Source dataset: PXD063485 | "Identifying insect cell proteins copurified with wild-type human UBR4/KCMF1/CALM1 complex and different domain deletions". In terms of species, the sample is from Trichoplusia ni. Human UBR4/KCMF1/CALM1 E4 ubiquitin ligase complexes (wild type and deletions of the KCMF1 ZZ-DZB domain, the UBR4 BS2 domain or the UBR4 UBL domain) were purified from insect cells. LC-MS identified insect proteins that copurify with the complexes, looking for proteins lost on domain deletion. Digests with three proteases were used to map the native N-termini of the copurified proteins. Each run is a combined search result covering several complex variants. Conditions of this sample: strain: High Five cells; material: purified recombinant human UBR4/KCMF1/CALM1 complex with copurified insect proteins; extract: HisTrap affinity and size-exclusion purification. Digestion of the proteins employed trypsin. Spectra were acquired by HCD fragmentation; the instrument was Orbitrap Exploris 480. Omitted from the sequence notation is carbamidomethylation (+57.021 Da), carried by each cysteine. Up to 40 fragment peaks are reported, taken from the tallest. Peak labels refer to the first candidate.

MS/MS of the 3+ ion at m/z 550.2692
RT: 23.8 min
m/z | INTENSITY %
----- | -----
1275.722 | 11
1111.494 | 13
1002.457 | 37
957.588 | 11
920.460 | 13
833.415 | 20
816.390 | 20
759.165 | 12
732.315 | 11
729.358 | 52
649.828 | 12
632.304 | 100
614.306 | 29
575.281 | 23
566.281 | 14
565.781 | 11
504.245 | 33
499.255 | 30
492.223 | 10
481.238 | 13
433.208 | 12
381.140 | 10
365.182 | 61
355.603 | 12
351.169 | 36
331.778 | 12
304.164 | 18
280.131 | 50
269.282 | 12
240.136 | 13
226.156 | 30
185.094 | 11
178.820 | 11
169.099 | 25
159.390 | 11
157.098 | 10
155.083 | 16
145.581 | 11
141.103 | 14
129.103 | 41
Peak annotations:
141.103: internal AP-CO
155.083: a2
157.098: internal SP-CO
169.099: internal AP
185.094: internal SP
226.156: internal PK
240.136: internal APA
280.131: b3
304.164: y2
351.169: b4
365.182: y7++
433.208: y3
499.255: internal PKGES
504.245: y4
565.781: y11++
566.281: y11++ M+1
575.281: y5
614.306: y12++
632.304: y6
649.828: y13++
729.358: y7
816.390: y8
833.415: b9
920.460: b10
1002.457: y10
Sequences that fit:
- (-17.03)-QAPAAPKGESPGAAEER: very high, 99%
PTMs: cyclisation to pyroglutamate on the N-terminus
Mass error: +0.3 ppm
Explained intensity: 77%
Backbone bonds with an ion: 12 of 16
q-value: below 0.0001
Protein match: Ataxin-2-like protein (LOC113495904, A0A7E5VQT9)
Species: Trichoplusia ni
Precursor neutral mass: 1647.786 Da
Stretches of unproven order: Q1-P3, G8-E9, E16-R17